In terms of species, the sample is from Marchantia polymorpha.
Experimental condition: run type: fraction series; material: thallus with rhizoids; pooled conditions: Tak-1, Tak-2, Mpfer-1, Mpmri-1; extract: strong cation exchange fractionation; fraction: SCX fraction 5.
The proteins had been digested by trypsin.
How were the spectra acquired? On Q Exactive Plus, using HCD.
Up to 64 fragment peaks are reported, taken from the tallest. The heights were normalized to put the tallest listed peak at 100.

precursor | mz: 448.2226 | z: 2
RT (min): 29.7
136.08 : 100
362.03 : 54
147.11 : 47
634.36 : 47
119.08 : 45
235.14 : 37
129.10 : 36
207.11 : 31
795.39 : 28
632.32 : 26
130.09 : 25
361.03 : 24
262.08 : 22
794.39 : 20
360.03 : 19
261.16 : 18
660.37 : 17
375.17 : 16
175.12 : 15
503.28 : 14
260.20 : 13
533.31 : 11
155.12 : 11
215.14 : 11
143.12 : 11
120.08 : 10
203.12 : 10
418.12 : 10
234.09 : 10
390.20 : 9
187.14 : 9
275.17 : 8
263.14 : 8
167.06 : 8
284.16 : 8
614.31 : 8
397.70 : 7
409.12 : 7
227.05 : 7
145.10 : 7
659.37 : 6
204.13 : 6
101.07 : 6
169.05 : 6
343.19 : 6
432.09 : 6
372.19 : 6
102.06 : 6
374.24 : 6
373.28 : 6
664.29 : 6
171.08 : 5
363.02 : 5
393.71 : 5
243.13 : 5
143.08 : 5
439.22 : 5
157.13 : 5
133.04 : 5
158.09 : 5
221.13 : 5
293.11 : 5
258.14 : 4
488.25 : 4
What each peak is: 147.11 (y1) | 260.20 (y2) | 373.28 (y3) | 533.31 (y4) | 634.36 (y5) | 794.39 (y6) | 397.70 (y6(2+)) | 262.08 (b2) | 129.10 (y1-H2O) | 130.09 (y1-NH3) | 234.09 (a2) | 439.22 (precursor-H2O(2+)) | 375.17 (internal TC(+57.02)L) | 488.25 (internal TC(+57.02)LL) | 133.04 (imm. C(cam))
ID: TC(+57.02)TC(+57.02)LLK [0.99]
Modifications: carbamidomethylation on C2 and carbamidomethylation on C4; Molecular formula: C36H66N10O12S2; Calculated mass: 894.4303 Da; Precursor error: +0.4 ppm; Share of listed intensity explained: 29%; From protein: VDE lipocalin domain-containing protein (AXG93_2024s1050, A0A176VKS1); Observed mass: 894.431 Da; Residues whose order the peaks leave open: none